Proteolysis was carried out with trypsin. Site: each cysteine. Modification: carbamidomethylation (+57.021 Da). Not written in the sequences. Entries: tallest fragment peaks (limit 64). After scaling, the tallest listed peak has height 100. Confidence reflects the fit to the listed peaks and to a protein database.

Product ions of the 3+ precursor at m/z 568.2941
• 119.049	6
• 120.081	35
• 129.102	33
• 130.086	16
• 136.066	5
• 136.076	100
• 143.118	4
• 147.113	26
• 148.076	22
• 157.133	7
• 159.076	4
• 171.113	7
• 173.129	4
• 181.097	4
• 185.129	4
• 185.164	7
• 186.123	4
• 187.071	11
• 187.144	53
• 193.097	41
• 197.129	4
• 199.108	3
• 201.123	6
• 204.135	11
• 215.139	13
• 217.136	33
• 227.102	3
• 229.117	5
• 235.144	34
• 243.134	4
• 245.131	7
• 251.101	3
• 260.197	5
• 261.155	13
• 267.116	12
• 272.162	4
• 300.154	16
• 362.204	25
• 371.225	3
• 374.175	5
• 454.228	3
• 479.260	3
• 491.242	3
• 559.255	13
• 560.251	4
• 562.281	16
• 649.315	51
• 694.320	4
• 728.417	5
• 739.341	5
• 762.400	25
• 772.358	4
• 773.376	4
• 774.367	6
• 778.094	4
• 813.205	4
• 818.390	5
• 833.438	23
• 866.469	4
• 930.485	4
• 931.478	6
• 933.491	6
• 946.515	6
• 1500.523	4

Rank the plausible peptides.
MLEANPTLALSAETGGK
Match confidence: very high

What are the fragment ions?
147.113: y1, 204.135: y2, 261.155: y3, 362.204: y4, 491.242: y5, 562.281: y6, 649.315: y7, 762.400: y8, 833.438: y9, 946.515: y10, 245.131: b2, 374.175: b3, 559.255: b5, 129.102: y1-18, 130.086: y1-17, 186.123: y2-18, 739.341: b7-18, 217.136: a2, 272.162: ALS internal

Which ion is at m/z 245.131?
m/z 245.131, ion b2, the first 2 residues (ML), charge 1+.